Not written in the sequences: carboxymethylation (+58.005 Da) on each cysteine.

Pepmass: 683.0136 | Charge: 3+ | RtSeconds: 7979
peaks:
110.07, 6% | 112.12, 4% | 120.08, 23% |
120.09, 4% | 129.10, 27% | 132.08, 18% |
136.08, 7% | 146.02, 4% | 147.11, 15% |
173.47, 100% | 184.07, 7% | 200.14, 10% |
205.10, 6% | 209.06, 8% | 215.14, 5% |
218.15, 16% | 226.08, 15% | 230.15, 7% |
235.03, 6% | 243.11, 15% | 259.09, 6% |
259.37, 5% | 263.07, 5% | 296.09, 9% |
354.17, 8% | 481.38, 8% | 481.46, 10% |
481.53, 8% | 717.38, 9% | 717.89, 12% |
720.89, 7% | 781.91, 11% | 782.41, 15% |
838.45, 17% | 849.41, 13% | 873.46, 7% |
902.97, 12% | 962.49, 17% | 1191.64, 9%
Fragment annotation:
y1 +K: 147.11
y2 +A: 218.15
y7: 849.41
y8 +I: 962.49
y10 +TK: 1191.64
y12++ +EL: 717.38
y13++ +E: 781.91
y14++ +I: 838.45
y15++ +E: 902.97
b2 +NQ: 243.11
y1-H2O: 129.10
y2-H2O: 200.14
b2-NH3: 226.08
y12++ isotope: 717.89
y13++ isotope: 782.41
Interpretation: NQEIEELTKICDELIAK, probability 0.99
Modifications: only the fixed ones; Molecular formula: C87H147N21O33S; Cleavages seen: 9 of 16; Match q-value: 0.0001; Source protein: Transforming acidic coiled-coil-containing protein 1 (TACC1, O75410); Protein positions: 784-800; Organism: Homo sapiens; Measured neutral mass: 2046.019 Da; Residues whose order the peaks leave open: N1-Q2, E6-L7, T8-K9, C11-I15

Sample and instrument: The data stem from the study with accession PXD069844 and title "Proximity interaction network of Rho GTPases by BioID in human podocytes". The sample material stems from Homo sapiens. Doxycycline-induced BirA-Rho GTPase, 50 uM biotin 16 h, RIPA lysis, streptavidin pulldown, gel stacking band, trypsin digestion, nanoLC 3 h gradient, Orbitrap Fusion HCD, Mascot search. Recorded for this sample: material: immortalized podocytes, streptavidin pulldown. The digestion used trypsin. Acquisition instrument: Orbitrap Fusion.